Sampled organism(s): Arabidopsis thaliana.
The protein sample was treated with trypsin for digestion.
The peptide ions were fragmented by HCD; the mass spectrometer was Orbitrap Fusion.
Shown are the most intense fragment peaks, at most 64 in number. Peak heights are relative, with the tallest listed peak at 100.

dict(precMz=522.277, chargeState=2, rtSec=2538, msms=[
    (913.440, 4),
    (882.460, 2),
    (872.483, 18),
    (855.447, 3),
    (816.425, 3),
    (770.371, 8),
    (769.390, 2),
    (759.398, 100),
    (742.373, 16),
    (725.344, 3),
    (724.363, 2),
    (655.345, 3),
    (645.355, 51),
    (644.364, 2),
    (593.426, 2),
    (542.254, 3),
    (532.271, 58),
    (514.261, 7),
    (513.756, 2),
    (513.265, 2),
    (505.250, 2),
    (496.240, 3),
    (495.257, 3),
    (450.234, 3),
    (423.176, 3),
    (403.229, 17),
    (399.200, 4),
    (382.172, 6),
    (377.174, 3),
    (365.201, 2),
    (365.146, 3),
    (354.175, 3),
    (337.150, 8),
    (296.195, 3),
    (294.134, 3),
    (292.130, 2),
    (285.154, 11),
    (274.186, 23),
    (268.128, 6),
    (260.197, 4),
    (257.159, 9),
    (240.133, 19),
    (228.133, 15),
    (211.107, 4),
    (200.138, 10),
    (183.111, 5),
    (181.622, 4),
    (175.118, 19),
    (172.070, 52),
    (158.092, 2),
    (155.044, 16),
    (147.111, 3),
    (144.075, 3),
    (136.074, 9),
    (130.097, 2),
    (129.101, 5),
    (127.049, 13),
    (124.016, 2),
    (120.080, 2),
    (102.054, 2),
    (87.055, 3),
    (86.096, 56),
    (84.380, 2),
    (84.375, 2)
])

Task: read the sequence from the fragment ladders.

Precursor (2+) at m/z 522.277: neutral mass 1042.539 Da.

The y-ion series, read from the C-terminus, with a start of 19.018 (water plus a proton):
y1 175.118: +156.100 = R
y2 274.186: +99.068 = V
y3 403.229: +129.043 = E
y4 532.271: +129.042 = E
y5 645.355: +113.084 = L/I
y6 759.398: +114.043 = N
y7 872.483: +113.085 = L/I
From the last y ion up to MH+: 171.06 = tentatively G + N, order unknown

Here is the b series, read from the N-terminus and starting from a proton (1.007):
b2 172.070: +171.063 = tentatively G + N, order unknown
b3 285.154: +113.084 = L/I
b4 399.200: +114.046 = N
b? 770.371: +371.171 = a gap, left open
The whole peptide (MH+ - H2O) lies 255.17 above the last b ion, matching tentatively R + V, order unknown

Together the steps give <gap 171.063>LNLEEVR, with each open stretch written as its mass. L stands for leucine or isoleucine, which have the same mass.

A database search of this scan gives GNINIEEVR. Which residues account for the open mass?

171.063: GN, 171.064 by calculation
Peptide mass: 1042.541 Da (calculated).

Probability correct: 99%
Fragment annotation: 86.096 is imm. L/I | 87.055 is imm. N | 102.054 is imm. E | 144.075 is a2 | 155.044 is b2-NH3 | 158.092 is y1-NH3 | 172.070 is b2 | 175.118 is y1 | 200.138 is int(NI-CO) | 228.133 is int(NI) | 257.159 is a3 | 268.128 is b3-NH3 | 274.186 is y2 | 285.154 is b3 | 382.172 is b4-NH3 | 399.200 is b4 | 403.229 is y3 | 495.257 is b5-NH3 | 513.265 is precursor-H2O++ | 513.756 is precursor-NH3++ | 514.261 is y4-H2O | 532.271 is y4 | 645.355 is y5 | 742.373 is y6-NH3 | 759.398 is y6 | 770.371 is b7 | 855.447 is y7-NH3 | 872.483 is y7